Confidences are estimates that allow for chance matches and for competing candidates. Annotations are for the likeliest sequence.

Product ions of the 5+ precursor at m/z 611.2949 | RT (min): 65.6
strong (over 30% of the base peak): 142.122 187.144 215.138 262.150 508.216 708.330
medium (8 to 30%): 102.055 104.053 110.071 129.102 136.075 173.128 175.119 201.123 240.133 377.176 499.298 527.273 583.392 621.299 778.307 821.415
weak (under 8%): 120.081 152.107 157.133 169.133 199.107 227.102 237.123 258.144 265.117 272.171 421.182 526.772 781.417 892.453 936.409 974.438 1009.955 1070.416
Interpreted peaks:
y1: 175.119
y2: 262.150
y3: 377.176
y4: 508.216
y5: 621.299
y6: 708.330
y7: 821.415
y8: 892.453
b2: 215.138
b9-18: 974.438
a2: 187.144
int IS-28: 173.128
int TP: 199.107
int IS: 201.123
int PAHD: 421.182
E immonium: 102.055
M immonium: 104.053
H immonium: 110.071
Y immonium: 136.075
Proposed peptide: ITPAHDQNDYEVGQRHGLEAISIMDSR
Confidence: strong
Also possible: none close
Mods: none | Explained intensity: 74% | Bond coverage: 9 of 26 | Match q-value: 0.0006 | Source protein: Valine--tRNA ligase (VARS1, P26640) | Species: Homo sapiens | Precursor neutral mass: 3051.438 Da | Order not fixed by the main ion series: I1-T2, P3-E19

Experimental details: The sample analysed here came from Homo sapiens. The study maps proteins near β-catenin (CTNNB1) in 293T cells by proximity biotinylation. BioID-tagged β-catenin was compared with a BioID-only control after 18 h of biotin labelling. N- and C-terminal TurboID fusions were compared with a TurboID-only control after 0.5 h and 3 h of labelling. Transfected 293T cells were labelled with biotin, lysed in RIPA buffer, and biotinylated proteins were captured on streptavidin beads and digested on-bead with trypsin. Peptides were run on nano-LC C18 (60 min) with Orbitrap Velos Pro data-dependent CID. Conditions of this sample: strain: HEK293T; material: cells, streptavidin pull-down of biotinylated proteins; treatment: biotin; dose: 500 µM biotin; time: 3 h biotin labelling; medium: DMEM with 10% fetal bovine serum. Protease: trypsin. Measured on LTQ Orbitrap Velos (HCD).